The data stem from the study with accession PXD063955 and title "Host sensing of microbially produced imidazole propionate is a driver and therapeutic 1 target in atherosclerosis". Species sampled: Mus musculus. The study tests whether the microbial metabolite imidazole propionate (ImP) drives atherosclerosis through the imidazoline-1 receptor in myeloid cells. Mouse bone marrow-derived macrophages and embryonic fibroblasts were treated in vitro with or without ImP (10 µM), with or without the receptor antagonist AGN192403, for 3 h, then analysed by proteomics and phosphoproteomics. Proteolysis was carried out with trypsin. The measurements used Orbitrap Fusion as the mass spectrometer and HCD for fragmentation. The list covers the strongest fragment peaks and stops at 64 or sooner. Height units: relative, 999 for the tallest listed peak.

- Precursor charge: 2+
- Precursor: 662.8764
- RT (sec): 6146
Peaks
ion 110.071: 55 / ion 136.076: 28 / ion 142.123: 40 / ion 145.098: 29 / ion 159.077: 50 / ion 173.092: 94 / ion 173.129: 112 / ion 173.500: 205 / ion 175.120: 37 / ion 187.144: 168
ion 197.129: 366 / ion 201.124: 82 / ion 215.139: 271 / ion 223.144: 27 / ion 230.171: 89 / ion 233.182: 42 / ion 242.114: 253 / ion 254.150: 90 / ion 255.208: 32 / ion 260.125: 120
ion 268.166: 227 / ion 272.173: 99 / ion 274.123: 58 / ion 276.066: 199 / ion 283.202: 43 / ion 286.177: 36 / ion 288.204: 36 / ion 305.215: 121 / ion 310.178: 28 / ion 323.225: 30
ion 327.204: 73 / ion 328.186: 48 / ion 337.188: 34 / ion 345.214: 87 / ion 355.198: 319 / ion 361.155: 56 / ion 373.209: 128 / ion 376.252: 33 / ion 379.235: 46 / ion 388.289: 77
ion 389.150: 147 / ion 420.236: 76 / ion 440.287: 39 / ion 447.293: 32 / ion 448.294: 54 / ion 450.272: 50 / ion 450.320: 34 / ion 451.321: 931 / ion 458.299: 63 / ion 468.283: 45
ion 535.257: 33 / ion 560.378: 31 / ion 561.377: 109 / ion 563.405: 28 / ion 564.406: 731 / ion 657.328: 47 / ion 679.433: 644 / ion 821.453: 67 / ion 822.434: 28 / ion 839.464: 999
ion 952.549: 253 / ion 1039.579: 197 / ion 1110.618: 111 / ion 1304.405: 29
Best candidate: ITASLC[Carbamidomethyl]DLK[TMTpro]
Confidence in the match: 0.99
Modified residues: carbamidomethylation on C6 and a TMTpro tag on K9 | Molecular formula: C51[13C]7H102N12[15N]2O18S | Error: -0.8 ppm | Matched intensity: 80% | Backbone bonds with an ion: 7 of 8 | Species: Mus musculus | Residues whose order the peaks leave open: I1-T2
Explained peaks: 145.10: int TA-CO | 159.08: int AS | 173.09: int TA | 173.13: int SL-CO | 187.14: a2 | 197.13: b2-H2O | 201.12: int SL | 215.14: b2 | 242.11: int TAS-H2O | 260.13: int TAS | 268.17: b3-H2O | 274.12: int LC[Carbamidomethyl] | 276.07: int C[Carbamidomethyl]D | 286.18: b3 | 305.22: cleaved tag | 345.21: a4 | 355.20: b4-H2O | 361.16: int SLC[Carbamidomethyl] | 373.21: b4 | 389.15: int LC[Carbamidomethyl]D | 420.24: y4^2 | 451.32: y1 | 468.28: b5-H2O | 564.41: y2 | 679.43: y3 | 821.45: y4-H2O | 822.43: y4-NH3 | 839.46: y4 | 952.55: y5 | 1039.58: y6 | 1110.62: y7